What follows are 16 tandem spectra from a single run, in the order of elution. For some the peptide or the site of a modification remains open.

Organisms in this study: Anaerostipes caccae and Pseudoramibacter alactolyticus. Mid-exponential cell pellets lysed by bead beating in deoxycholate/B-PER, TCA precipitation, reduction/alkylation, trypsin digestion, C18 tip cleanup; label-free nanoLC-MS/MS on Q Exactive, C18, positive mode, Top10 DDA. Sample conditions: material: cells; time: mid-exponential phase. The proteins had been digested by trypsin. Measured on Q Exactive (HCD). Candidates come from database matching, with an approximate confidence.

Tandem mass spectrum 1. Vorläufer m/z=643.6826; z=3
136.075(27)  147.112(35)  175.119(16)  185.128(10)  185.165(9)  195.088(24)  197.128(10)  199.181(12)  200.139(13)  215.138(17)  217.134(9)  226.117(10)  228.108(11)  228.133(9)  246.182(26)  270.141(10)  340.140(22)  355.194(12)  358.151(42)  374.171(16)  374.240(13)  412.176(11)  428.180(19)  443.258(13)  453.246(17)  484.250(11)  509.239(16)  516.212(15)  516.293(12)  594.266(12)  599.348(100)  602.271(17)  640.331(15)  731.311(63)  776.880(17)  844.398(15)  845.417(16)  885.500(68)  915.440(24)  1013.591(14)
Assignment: HGYPFEIAKPENSVIVK picked at isotope +1 [99%]
Explained peaks: 885.500 -> y8+; 731.311 -> b6+; 358.151 -> b3+; 147.112 -> y1+; 136.075 -> Imm-Y; 246.182 -> y2+; 195.088 -> b2+; 915.440 -> b8+; 340.140 -> b3-H2O+; 428.180 -> PENS internal; 776.880 -> b14-NH3++; 602.271 -> b5+; 374.171 -> PFE internal; 640.331 -> PENSVI internal; 844.398 -> b7+; 1013.591 -> y9+; 200.139 -> AK internal; 443.258 -> y8++; 228.108 -> b4++; 185.128 -> IA internal

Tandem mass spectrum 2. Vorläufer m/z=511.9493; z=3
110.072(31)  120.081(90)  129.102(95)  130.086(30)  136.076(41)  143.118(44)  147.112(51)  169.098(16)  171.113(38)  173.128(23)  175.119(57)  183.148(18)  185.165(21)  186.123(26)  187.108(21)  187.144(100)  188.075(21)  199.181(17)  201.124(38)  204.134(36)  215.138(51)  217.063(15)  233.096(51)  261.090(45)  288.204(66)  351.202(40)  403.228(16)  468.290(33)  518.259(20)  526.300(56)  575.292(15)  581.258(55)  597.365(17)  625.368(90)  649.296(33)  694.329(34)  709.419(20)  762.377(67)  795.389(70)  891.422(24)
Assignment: KATAPGVITIDDFGK picked at isotope +1 [99%]
Explained peaks: 129.102 -> y1-H2O+; 625.368 -> b7+; 120.081 -> Imm-F; 795.389 -> y7+; 526.300 -> b6+; 581.258 -> y5+; 147.112 -> y1+; 351.202 -> y3+; 204.134 -> y2+; 468.290 -> b10-NH3++; 130.086 -> y1-NH3+; 186.123 -> y2-H2O+; 187.108 -> y2-NH3+

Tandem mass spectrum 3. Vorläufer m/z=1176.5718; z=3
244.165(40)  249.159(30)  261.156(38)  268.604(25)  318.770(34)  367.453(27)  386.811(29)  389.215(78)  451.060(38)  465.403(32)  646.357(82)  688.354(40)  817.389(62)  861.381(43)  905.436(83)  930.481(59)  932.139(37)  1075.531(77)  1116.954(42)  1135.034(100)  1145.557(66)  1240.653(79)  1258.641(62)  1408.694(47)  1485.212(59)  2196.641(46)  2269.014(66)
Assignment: SLETKEEINTIPEGTTSC[+57.0215]KFWGLGSDGTVGANK picked at isotope +1 [90%]
Explained peaks: 1135.034 -> y22++; 905.436 -> y10+; 646.357 -> y7+; 1240.653 -> b11-H2O+; 389.215 -> y4+; 1075.531 -> y12+; 1145.557 -> b10+; 2269.014 -> y22+; 1258.641 -> b11+; 817.389 -> b7+; 930.481 -> b8+; 1408.694 -> y14+; 688.354 -> b6+; 261.156 -> y2+

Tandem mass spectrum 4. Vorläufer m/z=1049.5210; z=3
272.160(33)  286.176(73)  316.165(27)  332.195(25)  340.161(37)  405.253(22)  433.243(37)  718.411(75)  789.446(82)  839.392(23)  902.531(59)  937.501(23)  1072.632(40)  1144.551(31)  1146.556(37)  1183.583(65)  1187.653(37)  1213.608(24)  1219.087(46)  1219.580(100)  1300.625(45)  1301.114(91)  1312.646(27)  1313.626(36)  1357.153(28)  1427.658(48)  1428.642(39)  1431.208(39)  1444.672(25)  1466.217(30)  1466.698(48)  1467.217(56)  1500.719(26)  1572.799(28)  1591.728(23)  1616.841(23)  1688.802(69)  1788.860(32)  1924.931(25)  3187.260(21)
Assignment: TIAFLYAGQGAQHVGMGADLYERYPAFAK picked at isotope +1 [85%]
Explained peaks: 1219.580 -> y23++ isotope; 286.176 -> b3+; 1688.802 -> y15+; 1183.583 -> y22++; 1219.087 -> y23++; 1300.625 -> y24++; 1146.556 -> y21-NH3++; 433.243 -> b4+; 1466.217 -> y27++; 1357.153 -> y25++; 316.165 -> PAF internal; 1500.719 -> y13+; 332.195 -> IAF internal; 1924.931 -> y17+

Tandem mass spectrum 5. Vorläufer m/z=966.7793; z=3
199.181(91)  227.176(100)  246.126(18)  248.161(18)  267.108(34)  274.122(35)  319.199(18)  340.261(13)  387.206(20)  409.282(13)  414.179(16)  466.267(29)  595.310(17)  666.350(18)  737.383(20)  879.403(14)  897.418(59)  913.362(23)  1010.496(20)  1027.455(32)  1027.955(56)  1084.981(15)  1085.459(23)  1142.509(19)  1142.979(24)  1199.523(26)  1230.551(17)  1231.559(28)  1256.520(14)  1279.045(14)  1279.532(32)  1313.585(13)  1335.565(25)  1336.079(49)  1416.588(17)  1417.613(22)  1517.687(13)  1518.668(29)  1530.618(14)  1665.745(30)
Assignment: IILC[+57.0215]IDDPDREN[+0.9840]EGDMIC[+57.0215]AAEFATK picked at isotope +1 [90%]
Explained peaks: 227.176 -> b2+; 199.181 -> a2+; 897.418 -> y8+; 1027.955 -> y18++; 1336.079 -> y23++; 274.122 -> LC[+57.0215] internal; 1279.532 -> y22++; 466.267 -> y4+; 1199.523 -> y21++; 1142.979 -> y20++; 1085.459 -> y19++; 1010.496 -> y9+; 737.383 -> y7+; 387.206 -> ILC[+57.0215] internal; 666.350 -> y6+; 246.126 -> LC[+57.0215]-CO internal; 248.161 -> y2+; 319.199 -> y3+; 595.310 -> y5+; 879.403 -> y8-H2O+; 1313.585 -> y12+; 340.261 -> b3+

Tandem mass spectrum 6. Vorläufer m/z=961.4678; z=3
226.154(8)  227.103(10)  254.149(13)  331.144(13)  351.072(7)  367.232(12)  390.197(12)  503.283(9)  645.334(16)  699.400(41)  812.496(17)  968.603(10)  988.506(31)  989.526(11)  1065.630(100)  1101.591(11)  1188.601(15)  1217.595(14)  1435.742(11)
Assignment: FGDPENTHTC[+57.0215]PVC[+57.0215]LGMPGVLPVINEK picked at isotope +1 [60%]
Explained peaks: 1065.630 -> y10+; 699.400 -> y6+; 812.496 -> y7+; 254.149 -> PGV internal; 331.144 -> C[+57.0215]LG internal; 390.197 -> y3+; 367.232 -> PGVL internal; 227.103 -> PE internal; 503.283 -> y4+

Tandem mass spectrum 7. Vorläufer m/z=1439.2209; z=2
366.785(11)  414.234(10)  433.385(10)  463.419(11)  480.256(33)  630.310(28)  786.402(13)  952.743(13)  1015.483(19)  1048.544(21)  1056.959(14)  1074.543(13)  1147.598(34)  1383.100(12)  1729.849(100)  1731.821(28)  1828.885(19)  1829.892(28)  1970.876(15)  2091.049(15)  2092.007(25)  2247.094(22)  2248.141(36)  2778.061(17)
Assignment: KVADTN[+0.9840]GVYVVPAFTGLGAPHWDAYAR picked at isotope +1 [90%]
Explained peaks: 1729.849 -> y16+; 1147.598 -> b11+; 480.256 -> y4+; 630.310 -> b6+; 1048.544 -> b10+; 1015.483 -> y8+; 2091.049 -> y19+; 786.402 -> b8+; 414.234 -> b4+

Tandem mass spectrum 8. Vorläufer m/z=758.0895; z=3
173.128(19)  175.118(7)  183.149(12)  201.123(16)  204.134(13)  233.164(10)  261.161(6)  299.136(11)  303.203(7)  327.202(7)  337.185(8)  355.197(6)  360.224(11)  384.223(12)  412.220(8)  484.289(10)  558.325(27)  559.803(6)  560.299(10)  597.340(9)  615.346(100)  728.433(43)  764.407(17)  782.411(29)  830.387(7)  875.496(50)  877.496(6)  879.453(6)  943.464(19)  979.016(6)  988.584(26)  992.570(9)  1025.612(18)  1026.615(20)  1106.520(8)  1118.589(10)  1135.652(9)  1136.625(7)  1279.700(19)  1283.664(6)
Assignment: AGIKNPNSPIGSFLFLGPTGVGK picked at isotope +1 [99%]
Explained peaks: 615.346 -> y7+; 875.496 -> y9+; 728.433 -> y8+; 782.411 -> b8+; 558.325 -> y6+; 988.584 -> y10+; 1279.700 -> y13+; 764.407 -> b8-H2O+; 204.134 -> y2+; 360.224 -> y4+; 299.136 -> PNS internal; 484.289 -> b5+; 1118.589 -> b12-H2O+; 233.164 -> FL-CO internal; 560.299 -> b12-NH3++; 1135.652 -> y11+; 597.340 -> y7-H2O+; 412.220 -> NSPI internal; 1136.625 -> b12+; 303.203 -> y3+; 559.803 -> b12-H2O++; 261.161 -> FL internal; 355.197 -> SPIG internal; 1283.664 -> b13+

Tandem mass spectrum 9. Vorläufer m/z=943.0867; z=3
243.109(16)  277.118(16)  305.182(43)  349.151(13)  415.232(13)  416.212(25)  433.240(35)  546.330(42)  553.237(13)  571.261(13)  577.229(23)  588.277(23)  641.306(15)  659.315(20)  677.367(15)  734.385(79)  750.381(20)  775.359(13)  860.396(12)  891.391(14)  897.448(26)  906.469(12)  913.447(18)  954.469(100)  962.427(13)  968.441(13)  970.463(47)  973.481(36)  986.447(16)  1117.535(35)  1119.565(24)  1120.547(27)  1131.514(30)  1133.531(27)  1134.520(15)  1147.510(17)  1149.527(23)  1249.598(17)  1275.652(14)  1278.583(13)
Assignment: none found

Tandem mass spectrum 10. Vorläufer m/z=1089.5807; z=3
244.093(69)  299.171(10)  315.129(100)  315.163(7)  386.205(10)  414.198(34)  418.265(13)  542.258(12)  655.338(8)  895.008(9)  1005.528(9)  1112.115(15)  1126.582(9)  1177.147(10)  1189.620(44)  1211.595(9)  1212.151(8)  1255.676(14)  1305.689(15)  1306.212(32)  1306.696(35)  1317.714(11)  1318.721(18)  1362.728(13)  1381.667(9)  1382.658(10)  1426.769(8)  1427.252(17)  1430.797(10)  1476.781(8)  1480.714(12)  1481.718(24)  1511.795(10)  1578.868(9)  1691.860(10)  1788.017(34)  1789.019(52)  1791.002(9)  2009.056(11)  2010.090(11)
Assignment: DQAVQITSAETLGYPLFIKPVNMGSSVGITK picked at isotope +2 [70%]; or DQAVQITSAETLGYPLFIKPVN[+0.9840]MGSSVGITK picked at isotope +1 [20%]
A deamidated peptide is hard to tell from a heavier isotope of the unmodified one.
Explained peaks for the first candidate: 315.129 -> b3+; 244.093 -> b2+; 1789.019 -> y17+ isotope; 1189.620 -> y12+; 414.198 -> b4+; 1788.017 -> y17+; 1318.721 -> y13+ isotope; 1305.689 -> y25++; 418.265 -> y4+; 542.258 -> b5+; 1317.714 -> y13+; 299.171 -> QAV internal; 1430.797 -> y14+; 386.205 -> a4+; 655.338 -> b6+

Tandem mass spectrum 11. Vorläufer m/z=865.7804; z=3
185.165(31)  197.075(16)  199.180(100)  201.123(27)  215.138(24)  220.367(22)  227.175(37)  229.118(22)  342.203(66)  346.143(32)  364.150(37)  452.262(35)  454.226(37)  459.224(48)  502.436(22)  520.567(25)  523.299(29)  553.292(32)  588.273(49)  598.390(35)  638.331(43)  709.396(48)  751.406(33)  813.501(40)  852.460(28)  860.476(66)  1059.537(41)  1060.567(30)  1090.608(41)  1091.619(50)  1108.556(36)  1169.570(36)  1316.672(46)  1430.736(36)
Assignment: LIDFTLSNM[+15.9949]INSGINHVGVVGSYK picked at isotope +1 [75%]; or LIDFTLSN[+0.9840]M[+15.9949]INSGINHVGVVGSYK [15%]
A deamidated peptide is hard to tell from a heavier isotope of the unmodified one.
Explained peaks for the first candidate: 199.180 -> a2+; 342.203 -> b3+; 709.396 -> y7+; 1316.672 -> y13+; 1059.537 -> y10+; 227.175 -> b2+; 364.150 -> DFT internal; 454.226 -> y4+; 1430.736 -> y14+; 553.292 -> y5+

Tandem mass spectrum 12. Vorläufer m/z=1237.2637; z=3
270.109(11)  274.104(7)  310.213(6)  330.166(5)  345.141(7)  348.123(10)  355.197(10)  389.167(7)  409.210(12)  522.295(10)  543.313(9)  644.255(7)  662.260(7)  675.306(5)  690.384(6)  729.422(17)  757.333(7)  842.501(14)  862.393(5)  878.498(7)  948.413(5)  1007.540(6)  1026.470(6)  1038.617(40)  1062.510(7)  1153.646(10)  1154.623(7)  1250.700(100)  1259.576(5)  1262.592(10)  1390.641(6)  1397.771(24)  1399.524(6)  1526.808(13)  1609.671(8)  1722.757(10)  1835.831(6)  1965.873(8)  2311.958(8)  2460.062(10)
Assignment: DTATGDTLC[+57.0215]DPDHPIILESMEFPDPVISVAVEPK picked at isotope +1 [90%]
Explained peaks: 1250.700 -> y12+; 1038.617 -> y10+; 1397.771 -> y13+; 729.422 -> y7+; 842.501 -> y8+; 1526.808 -> y14+; 409.210 -> PDPV internal; 270.109 -> b3-H2O+; 522.295 -> PDPVI internal; 1722.757 -> b16+; 355.197 -> y3-H2O+; 1153.646 -> y11+; 348.123 -> ESM internal; 543.313 -> y5+; 1609.671 -> b15+; 644.255 -> b7-H2O+; 345.141 -> ATGD internal; 662.260 -> b7+; 274.104 -> TGD internal; 389.167 -> b4+; 757.333 -> b8-H2O+; 1835.831 -> b17+; 1399.524 -> b13+; 310.213 -> PVI internal; 1026.470 -> b19++; 690.384 -> y13-H2O++; 330.166 -> DTL internal

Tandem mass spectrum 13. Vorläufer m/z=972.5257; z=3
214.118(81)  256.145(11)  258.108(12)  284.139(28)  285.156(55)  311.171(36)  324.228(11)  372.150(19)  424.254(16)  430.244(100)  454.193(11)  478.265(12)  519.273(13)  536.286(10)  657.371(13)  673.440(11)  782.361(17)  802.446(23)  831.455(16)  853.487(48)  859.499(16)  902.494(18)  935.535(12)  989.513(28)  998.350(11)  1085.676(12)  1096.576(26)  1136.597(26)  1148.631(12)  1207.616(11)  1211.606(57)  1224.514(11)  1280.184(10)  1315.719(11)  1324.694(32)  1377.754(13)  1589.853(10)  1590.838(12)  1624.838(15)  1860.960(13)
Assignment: VNAADFPLLLHVDAIIN[+0.9840]GGEPVNIPWK picked at isotope +2 [90%]
Explained peaks: 430.244 -> y3+; 214.118 -> b2+; 1211.606 -> y11+; 285.156 -> b3+; 853.487 -> y7+; 311.171 -> PVN internal; 1324.694 -> y12+; 284.139 -> PW internal; 1096.576 -> y10+; 372.150 -> NAAD internal; 424.254 -> PVNI internal; 657.371 -> y5+; 1148.631 -> y21++; 258.108 -> AAD internal; 256.145 -> PW-CO internal; 454.193 -> b5-NH3+; 673.440 -> PLLLHV internal; 324.228 -> PLL internal; 1589.853 -> b15+

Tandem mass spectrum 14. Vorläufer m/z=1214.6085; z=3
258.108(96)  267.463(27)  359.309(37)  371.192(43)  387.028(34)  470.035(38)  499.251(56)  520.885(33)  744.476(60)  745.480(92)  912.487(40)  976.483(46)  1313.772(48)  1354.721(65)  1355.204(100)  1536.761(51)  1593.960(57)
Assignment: ADAIQATFDPC[+57.0215]AVEMEGAAVAHAATLNAVPFLIVR picked at isotope +2 [30%]; or ADAIQATFDPC[+57.0215]AVEMEGAAVAHAATLN[+0.9840]AVPFLIVR picked at isotope +1 [25%]
A deamidated peptide is hard to tell from a heavier isotope of the unmodified one.
Explained peaks for the first candidate: 258.108 -> b3+; 745.480 -> y6+ isotope; 744.476 -> y6+; 499.251 -> b5+; 371.192 -> b4+

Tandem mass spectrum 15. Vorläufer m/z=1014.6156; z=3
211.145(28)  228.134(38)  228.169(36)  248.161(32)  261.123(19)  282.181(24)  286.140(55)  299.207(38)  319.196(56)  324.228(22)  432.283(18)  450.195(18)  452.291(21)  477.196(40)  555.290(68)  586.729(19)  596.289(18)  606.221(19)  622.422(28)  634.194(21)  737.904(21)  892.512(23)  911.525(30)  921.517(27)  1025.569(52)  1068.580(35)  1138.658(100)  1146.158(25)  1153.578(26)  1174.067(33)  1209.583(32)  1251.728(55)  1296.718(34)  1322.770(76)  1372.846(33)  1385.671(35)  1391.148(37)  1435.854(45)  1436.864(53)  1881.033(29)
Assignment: VKAPLIQAQLVETTILAIINHQTLIATK picked at isotope +1 [90%]
Explained peaks: 1138.658 -> y10+; 1322.770 -> y12+; 319.196 -> y3+; 1251.728 -> y11+; 1436.864 -> y13+ isotope; 1025.569 -> y9+; 1435.854 -> y13+; 228.134 -> IN internal; 299.207 -> b3+; 228.169 -> b2+; 248.161 -> y2+; 911.525 -> y8+; 622.422 -> b6+; 211.145 -> b2-NH3+; 1146.158 -> y21++; 282.181 -> b3-NH3+; 324.228 -> PLI internal; 432.283 -> y4+

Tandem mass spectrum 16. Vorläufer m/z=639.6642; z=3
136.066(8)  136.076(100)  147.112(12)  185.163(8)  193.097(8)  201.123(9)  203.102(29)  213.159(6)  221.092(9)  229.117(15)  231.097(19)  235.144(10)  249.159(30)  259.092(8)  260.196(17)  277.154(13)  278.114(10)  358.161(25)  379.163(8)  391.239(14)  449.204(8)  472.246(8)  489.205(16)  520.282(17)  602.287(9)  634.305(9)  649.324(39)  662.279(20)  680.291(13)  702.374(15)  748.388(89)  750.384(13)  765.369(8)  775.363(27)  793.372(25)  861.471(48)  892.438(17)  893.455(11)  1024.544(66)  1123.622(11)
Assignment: TEATGYGLVYIVEEMLK picked at isotope +1 [99%]
Explained peaks: 136.076 -> Imm-Y; 748.388 -> y6+; 1024.544 -> y8+; 861.471 -> y7+; 649.324 -> y5+; 249.159 -> YI-CO internal; 203.102 -> a2+; 775.363 -> b8-H2O+; 793.372 -> b8+; 358.161 -> VEE internal; 662.279 -> b7-H2O+; 231.097 -> b2+; 520.282 -> y4+; 260.196 -> y2+; 892.438 -> b9+; 229.117 -> VE internal; 391.239 -> y3+; 680.291 -> b7+; 277.154 -> YI internal; 147.112 -> y1+; 1123.622 -> y9+; 278.114 -> GYG internal; 201.123 -> VE-CO internal; 221.092 -> GY internal; 193.097 -> GY-CO internal; 379.163 -> TGYG internal; 259.092 -> EE internal; 185.163 -> LV-CO internal; 213.159 -> LV internal